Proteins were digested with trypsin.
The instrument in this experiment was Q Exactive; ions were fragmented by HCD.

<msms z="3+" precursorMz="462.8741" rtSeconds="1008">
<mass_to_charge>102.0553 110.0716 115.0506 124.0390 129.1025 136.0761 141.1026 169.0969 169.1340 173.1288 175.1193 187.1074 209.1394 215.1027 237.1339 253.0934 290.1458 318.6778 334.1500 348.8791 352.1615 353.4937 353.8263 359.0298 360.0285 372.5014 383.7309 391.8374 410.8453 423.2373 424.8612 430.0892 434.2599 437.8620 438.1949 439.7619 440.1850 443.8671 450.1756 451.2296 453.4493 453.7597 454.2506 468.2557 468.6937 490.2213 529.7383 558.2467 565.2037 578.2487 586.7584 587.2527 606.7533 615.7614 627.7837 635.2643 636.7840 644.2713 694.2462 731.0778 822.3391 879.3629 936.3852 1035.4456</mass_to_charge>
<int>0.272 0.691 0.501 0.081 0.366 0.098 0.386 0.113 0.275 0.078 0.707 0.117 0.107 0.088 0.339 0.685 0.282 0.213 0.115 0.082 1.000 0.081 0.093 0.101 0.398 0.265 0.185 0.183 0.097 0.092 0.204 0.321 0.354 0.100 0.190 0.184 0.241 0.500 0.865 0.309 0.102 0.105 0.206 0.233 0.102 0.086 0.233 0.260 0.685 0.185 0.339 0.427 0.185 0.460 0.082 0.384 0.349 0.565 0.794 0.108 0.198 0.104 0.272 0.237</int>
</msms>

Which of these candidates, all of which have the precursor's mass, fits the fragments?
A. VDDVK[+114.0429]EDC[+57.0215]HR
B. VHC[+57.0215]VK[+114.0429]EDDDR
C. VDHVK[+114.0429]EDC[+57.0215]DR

Answer C: VDHVK[+114.0429]EDC[+57.0215]DR.

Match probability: 99%
Fragment annotation:
imm E	102.0553
imm H	110.0716
y1+	175.1193
a2+	187.1074
internal-HV-CO	209.1394
b2+	215.1027
internal-HV	237.1339
internal-DH	253.0934
y2+	290.1458
b3-H2O+	334.1500
b3+	352.1615
a4+	423.2373
y3+	450.1756
b4+	451.2296
y6++	468.6937
y4+	565.2037
y8-NH3++	578.2487
y8++	586.7584
b9++	606.7533
y9-H2O++	635.2643
y9++	644.2713
y5+	694.2462
y6+	936.3852
y7+	1035.4456